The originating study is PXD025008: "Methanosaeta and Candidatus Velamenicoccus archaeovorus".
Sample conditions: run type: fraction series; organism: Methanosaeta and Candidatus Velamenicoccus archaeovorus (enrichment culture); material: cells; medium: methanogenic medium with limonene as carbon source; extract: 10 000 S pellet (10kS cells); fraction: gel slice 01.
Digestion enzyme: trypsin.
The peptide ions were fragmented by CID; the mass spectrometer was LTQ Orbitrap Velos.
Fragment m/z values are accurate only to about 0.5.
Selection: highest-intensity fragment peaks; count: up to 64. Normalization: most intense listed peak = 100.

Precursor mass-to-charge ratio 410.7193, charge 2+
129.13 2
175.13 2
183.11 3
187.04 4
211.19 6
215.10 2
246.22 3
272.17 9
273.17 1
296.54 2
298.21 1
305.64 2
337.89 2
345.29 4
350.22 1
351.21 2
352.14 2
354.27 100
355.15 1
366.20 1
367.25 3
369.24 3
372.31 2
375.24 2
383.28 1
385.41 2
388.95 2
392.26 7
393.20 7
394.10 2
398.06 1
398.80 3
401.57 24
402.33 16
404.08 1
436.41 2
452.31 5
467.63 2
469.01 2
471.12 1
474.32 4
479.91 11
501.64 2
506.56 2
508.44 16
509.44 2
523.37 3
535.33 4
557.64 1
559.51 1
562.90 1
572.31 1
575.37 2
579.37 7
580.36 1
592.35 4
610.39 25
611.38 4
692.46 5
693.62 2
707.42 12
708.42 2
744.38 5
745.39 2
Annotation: 175.13 y1; 452.31 y3; 523.37 y4; 610.39 y5; 707.42 y6; 354.27 y6^2; 211.19 b2; 369.24 b4; 272.17 y2-NH3; 592.35 y5-H2O; 351.21 b4-H2O; 401.57 prec-H2O^2; 611.38 y5 13C; 708.42 y6 13C
Suggested sequence: IPSAYNR
Match probability: 95%
PTMs: none
Theoretical neutral mass: 819.4239 Da
Error: +0.2 ppm
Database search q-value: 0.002
Order not shown by the fragments: Y5-N6